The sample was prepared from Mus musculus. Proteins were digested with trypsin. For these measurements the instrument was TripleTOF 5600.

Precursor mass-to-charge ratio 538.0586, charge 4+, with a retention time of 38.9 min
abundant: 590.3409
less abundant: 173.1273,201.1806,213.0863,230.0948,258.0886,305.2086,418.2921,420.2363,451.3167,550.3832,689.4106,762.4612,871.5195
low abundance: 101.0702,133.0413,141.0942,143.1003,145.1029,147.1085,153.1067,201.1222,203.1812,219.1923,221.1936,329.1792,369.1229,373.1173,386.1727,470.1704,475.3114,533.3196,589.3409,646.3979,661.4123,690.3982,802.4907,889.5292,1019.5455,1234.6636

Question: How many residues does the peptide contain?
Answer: A total of 14 residues.

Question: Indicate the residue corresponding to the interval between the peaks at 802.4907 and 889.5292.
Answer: A gap of 87.0385 fits serine (S), residue mass 87.0320.

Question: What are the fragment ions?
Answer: 101.0702: imm. Q, 133.0413: imm. C(cam), 173.1273: IS-CO internal, 201.1222: IS internal, 213.0863: PD internal, 230.0948: PC[+57.0215]-CO internal, 258.0886: PC[+57.0215] internal, 305.2086: whole tag, 329.1792: SIQ internal, 373.1173: C[+57.0215]PD internal, 418.2921: b1+, 451.3167: y1+, 470.1704: PC[+57.0215]PD internal, 475.3114: b2+, 550.3832: y2+, 590.3409: b3+, 661.4123: a4+, 689.4106: b4+, 762.4612: y4+, 802.4907: b5+, 871.5195: b6-H2O+, 889.5292: b6+, 1019.5455: y6+

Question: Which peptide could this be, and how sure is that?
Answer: {"[+304.2054]-LGDVISIQPC[+57.0215]PDVK[+304.2054]": 0.99}

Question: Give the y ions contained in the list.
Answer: y1, y2, y4 and y6.